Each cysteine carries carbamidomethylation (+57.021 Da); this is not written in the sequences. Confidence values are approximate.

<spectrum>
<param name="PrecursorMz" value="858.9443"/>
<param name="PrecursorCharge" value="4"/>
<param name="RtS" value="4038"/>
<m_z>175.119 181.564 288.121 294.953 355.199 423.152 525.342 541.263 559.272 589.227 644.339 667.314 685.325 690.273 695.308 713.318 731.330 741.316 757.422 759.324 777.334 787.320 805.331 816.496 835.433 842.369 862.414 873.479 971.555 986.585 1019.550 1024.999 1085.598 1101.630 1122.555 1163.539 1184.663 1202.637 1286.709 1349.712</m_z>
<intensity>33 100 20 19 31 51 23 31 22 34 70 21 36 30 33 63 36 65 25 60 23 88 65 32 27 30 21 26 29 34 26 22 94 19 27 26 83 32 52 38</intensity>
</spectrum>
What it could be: no confident match

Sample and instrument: The sample is from Saccharomyces cerevisiae. Conditions of this sample: material: cells; medium: medium lacking leucine and uracil. Digestion was done with trypsin. Note that the data were acquired on Orbitrap Eclipse with HCD fragmentation.